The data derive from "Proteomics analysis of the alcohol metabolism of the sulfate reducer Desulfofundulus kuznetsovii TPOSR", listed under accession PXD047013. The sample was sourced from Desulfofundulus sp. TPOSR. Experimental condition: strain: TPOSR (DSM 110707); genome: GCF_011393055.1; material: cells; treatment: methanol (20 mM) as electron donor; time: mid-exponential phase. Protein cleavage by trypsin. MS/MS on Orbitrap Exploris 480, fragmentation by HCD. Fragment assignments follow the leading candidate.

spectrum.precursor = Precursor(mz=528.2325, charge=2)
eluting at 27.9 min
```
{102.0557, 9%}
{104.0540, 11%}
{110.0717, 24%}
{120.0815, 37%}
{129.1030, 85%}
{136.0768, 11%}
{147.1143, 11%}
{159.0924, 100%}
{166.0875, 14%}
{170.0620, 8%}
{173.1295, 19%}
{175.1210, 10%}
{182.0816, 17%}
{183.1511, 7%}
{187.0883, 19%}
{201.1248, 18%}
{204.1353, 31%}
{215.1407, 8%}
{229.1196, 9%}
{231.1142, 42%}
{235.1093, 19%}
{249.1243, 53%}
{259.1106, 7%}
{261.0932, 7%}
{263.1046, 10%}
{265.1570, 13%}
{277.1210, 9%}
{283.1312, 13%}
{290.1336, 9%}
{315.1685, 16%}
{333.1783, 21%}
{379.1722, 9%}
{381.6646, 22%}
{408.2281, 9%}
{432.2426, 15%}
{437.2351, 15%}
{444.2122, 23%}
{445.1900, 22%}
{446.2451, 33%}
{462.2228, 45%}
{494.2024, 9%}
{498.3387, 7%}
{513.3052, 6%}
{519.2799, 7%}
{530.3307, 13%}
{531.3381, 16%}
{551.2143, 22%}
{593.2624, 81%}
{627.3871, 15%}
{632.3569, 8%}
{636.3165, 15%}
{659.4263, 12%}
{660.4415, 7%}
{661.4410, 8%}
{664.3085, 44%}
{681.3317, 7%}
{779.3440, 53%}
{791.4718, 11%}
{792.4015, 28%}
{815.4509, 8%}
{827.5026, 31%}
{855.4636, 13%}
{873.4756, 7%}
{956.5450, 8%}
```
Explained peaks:
  102.0557 a1
  104.0540 imm(M)
  120.0815 imm(F)
  129.1030 y1-H2O
  147.1143 y1
  159.0924 imm(W)
  204.1353 y2
  249.1243 a2
  259.1106 b2-H2O
  261.0932 ME internal
  277.1210 b2
  315.1685 y3-H2O
  333.1783 y3
  381.6646 y6-NH3²⁺
  444.2122 y4-H2O
  445.1900 b3-H2O
  462.2228 y4
  593.2624 y5
  779.3440 y6
Interpretation: EFWMEEGK
Probability: 99%
Competing matches: none in contention
Molecular formula: C48H66N10O15S
Calculated mass: 1054.4430 Da
Precursor mass error: +7.1 ppm
Matched intensity: 50%
Backbone bonds with an ion: 6 of 7
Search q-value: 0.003
Measured neutral mass: 1054.450 Da
Order not shown by the fragments: E1-F2